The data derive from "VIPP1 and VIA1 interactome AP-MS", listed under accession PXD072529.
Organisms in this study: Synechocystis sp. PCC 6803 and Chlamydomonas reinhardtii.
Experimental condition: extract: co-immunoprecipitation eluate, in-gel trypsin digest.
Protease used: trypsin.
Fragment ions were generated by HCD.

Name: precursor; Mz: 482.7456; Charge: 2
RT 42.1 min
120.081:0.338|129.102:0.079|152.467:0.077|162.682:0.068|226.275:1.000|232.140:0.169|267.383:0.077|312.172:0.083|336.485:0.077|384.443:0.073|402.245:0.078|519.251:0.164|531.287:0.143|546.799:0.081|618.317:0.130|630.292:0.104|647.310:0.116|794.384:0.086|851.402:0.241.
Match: IGFQTADGR [99%]
Mass error: -0.8 ppm; Explained intensity: 42%; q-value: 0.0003; Protein match: Methyltransferase domain-containing protein (CHLRE_02g102100v5, A0A2K3E2E6); Observed mass: 963.477 Da; Order not fixed by the main ion series: T5-A6, G8-R9
Peak identities: y2 (232.140) | y5 (519.251) | y6 (647.310) | y7 (794.384) | y8 (851.402) | b6 (618.317) | y6-NH3 (630.292) | imm(F) (120.081)